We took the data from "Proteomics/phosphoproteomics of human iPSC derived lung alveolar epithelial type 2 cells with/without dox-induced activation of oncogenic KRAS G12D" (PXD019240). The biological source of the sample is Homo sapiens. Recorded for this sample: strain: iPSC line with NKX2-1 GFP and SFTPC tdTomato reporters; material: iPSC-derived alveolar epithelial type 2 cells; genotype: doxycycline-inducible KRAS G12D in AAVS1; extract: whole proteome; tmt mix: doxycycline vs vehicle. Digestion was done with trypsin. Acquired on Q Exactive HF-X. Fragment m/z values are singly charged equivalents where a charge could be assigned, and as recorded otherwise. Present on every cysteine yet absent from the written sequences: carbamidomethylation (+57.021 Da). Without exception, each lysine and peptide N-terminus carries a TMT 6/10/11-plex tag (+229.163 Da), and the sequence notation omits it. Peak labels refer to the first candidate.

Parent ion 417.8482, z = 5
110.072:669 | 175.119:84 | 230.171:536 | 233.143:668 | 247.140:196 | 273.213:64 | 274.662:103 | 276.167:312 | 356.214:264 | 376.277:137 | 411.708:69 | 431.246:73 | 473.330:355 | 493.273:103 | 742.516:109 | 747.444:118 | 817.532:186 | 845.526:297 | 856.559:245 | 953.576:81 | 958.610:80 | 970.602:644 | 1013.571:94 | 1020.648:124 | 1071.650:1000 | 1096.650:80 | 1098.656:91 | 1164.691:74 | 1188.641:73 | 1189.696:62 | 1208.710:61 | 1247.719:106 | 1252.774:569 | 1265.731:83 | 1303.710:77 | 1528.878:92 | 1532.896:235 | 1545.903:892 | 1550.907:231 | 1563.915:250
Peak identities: 110.072 is imm(H) | 230.171 is tag ion | 276.167 is y2 | 845.526 is b4 | 356.214 is b2-H2O | 817.532 is a4 | 1013.571 is y6 | 175.119 is y1 | 958.610 is b5
Match: SGNKLNHQKDTR
Confidence: highly likely
Calculated mass: 2084.2059 Da
Mass error: -0.6 ppm
Matched intensity: 26%
Backbone bonds with an ion: 5 of 11
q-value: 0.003
Protein's organism: Homo sapiens
Order not fixed by the main ion series: S1-K4, H7-D10